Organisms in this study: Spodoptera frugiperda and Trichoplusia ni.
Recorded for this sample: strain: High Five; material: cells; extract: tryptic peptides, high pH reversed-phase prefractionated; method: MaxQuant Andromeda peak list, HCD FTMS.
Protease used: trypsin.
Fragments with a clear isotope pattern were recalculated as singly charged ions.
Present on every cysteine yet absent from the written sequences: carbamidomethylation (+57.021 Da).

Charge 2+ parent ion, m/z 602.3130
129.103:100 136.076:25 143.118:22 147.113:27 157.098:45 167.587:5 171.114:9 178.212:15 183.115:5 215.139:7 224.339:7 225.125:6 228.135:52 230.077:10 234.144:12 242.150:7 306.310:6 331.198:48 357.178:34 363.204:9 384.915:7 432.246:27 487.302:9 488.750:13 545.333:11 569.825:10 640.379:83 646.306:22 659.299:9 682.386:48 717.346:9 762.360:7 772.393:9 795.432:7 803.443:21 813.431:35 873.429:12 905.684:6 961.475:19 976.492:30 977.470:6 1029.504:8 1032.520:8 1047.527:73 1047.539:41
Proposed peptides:
#1 GVAYMHLTPSK [99%]
Chemical formula: C54H86N14O15S; Bond coverage: 9 of 10; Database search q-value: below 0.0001; Order not shown by the fragments: G1-V2
Ion assignments: 147.113 is y1; 234.144 is y2; 331.198 is y3; 432.246 is y4; 545.333 is y5; 682.386 is y6; 813.431 is y7; 976.492 is y8; 488.750 is y8++; 1047.527 is y9; 157.098 is b2; 228.135 is b3; 659.299 is b6; 873.429 is b8; 129.103 is a2; 143.118 is VA-CO internal; 171.114 is VA internal; 215.139 is LT internal; 136.076 is imm Y